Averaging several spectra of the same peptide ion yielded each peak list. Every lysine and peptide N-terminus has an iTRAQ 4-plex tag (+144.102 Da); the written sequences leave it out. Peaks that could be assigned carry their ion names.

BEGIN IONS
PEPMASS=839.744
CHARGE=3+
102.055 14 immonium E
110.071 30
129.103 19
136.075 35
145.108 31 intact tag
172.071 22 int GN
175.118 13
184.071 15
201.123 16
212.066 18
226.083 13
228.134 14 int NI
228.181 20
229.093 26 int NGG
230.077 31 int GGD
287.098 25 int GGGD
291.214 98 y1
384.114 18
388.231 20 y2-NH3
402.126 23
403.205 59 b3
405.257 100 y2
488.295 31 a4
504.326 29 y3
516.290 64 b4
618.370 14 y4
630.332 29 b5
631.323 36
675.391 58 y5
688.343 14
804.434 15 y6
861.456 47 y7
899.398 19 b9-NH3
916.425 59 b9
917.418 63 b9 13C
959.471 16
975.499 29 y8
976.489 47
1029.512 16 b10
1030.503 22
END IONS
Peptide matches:
1. SGNINGGGDINGGGDINGEGNVNK (prob. 99%)
Mods: only the fixed ones
Molecular formula: C95[13C]6H165N33[15N]2O40
Residues the ladder does not order: S1-N3, G6-D9, N11-I16

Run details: The material is from Plasmodium falciparum. Fragment ions were generated by HCD.